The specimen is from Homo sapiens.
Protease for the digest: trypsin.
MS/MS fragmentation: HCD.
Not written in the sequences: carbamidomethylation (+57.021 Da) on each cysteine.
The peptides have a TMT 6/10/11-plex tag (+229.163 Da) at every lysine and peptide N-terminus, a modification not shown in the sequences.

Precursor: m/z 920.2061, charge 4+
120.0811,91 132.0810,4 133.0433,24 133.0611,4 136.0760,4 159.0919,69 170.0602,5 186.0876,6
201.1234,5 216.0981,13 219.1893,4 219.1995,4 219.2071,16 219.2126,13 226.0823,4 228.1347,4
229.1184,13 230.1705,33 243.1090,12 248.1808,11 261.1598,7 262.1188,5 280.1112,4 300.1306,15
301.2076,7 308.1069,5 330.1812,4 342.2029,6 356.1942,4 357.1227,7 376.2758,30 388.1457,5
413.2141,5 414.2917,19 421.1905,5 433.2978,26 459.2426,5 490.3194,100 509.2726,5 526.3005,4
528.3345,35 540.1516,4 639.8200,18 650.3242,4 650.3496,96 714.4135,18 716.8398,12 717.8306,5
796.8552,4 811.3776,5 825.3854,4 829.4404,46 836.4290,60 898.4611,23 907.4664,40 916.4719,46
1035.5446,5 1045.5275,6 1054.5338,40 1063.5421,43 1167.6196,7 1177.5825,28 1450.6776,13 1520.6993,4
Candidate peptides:
  ALNWDSFNTGDCFILDLGQNIFAWCGGK: 99%
Monoisotopic mass: 3676.7849 Da
Intensity explained: 87%
Bond coverage: 17 of 27
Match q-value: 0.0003
Taxon: Homo sapiens
Neutral mass: 3676.795 Da
Stretches of unproven order: T9-D11, C12-N20
Peaks accounted for:
120.0811,91(imm(F)) 132.0810,4(unknown) 133.0433,24(imm(C(cam))) 133.0611,4(unknown) 136.0760,4(unknown) 159.0919,69(imm(W)) 170.0602,5(unknown) 186.0876,6(internal-GQ)
201.1234,5(internal-LD-CO) 216.0981,13(internal-NT) 219.1893,4(unknown) 219.1995,4(unknown) 219.2071,16(unknown) 219.2126,13(unknown) 226.0823,4(unknown) 228.1347,4(internal-LN)
229.1184,13(internal-LD) 230.1705,33(intact tag) 243.1090,12(internal-QN) 248.1808,11(unknown) 261.1598,7(internal-FI) 262.1188,5(internal-FN) 280.1112,4(internal-CF-CO) 300.1306,15(internal-GQN)
301.2076,7(b1) 308.1069,5(internal-CF) 330.1812,4(unknown) 342.2029,6(internal-ILD) 356.1942,4(internal-QNI) 357.1227,7(unknown) 376.2758,30(y1) 388.1457,5(internal-NTGD)
413.2141,5(internal-LGQN) 414.2917,19(b2) 421.1905,5(internal-CFI) 433.2978,26(y2) 459.2426,5(unknown) 490.3194,100(y3) 509.2726,5(unknown) 526.3005,4(unknown)
528.3345,35(b3) 540.1516,4(unknown) 639.8200,18(unknown) 650.3242,4(unknown) 650.3496,96(y4) 714.4135,18(b4) 716.8398,12(unknown) 717.8306,5(unknown)
796.8552,4(unknown) 811.3776,5(unknown) 825.3854,4(unknown) 829.4404,46(b5) 836.4290,60(y5) 898.4611,23(b6-H2O) 907.4664,40(y6) 916.4719,46(b6)
1035.5446,5(a7) 1045.5275,6(b7-H2O) 1054.5338,40(y7) 1063.5421,43(b7) 1167.6196,7(y8) 1177.5825,28(b8) 1450.6776,13(b11) 1520.6993,4(unknown)